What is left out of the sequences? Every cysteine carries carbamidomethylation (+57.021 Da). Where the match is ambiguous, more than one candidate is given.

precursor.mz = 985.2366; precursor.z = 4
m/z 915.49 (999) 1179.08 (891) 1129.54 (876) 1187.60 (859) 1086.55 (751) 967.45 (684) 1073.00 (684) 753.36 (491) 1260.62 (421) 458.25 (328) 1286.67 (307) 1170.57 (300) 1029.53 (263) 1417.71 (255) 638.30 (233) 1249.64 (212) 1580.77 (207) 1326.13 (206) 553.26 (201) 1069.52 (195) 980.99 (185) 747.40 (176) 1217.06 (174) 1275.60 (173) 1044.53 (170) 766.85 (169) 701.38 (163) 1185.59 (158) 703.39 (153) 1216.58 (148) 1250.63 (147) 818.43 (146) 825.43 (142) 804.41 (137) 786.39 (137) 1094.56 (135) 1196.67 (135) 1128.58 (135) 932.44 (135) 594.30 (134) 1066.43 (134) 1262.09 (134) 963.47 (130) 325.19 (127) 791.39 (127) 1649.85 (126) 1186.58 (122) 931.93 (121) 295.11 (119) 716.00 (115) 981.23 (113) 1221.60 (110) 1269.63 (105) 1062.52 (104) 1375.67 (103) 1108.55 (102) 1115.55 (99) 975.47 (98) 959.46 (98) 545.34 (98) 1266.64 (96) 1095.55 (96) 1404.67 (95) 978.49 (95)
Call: YLSDHSFLVSQGDREQAPNLVYMVTGNPASDEIKR picked at isotope +1
Reliability: 90%
Next best: none found
Mods: none; Monoisotopic mass: 3935.9112 Da; Explained intensity: 67%; From protein: von Willebrand factor (VWF, P04275); Protein's organism: Homo sapiens; Precursor neutral mass: 3936.917 Da (M+1 peak)
Assigned peaks: {"internal YM": 295.11, "internal PNL": 325.19, "y(8)(2+)": 458.25, "y(4)": 545.34, "y(11)(2+)": 594.30, "y(6)": 747.40, "b(20)(3+)": 753.36, "b(21)(3+)": 786.39, "y(7)": 818.43, "y(8)": 915.49, "b(16)(2+)": 931.93, "b(17)(2+)": 967.45, "y(9)": 1029.53, "b(9)": 1062.52, "y(10)-NH3": 1069.52, "b(19)(2+)": 1073.00, "y(10)": 1086.55, "b(20)(2+)": 1129.54, "y(11)-NH3": 1170.57, "b(21)(2+)": 1179.08, "y(11)": 1187.60, "b(22)(2+)": 1260.62, "y(12)-NH3": 1269.63, "y(12)": 1286.67, "b(23)(2+)": 1326.13, "b(24)(2+)": 1375.67, "y(13)": 1417.71, "y(14)": 1580.77}

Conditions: The sample was obtained from Homo sapiens. The sample: material: lung tissue; clinical group: lung adenocarcinoma tumor; method: nanoLC-MS/MS, Q Exactive Plus, data-dependent, label-free. Protease for the digest: trypsin. The technique used to fragment the peptides was HCD.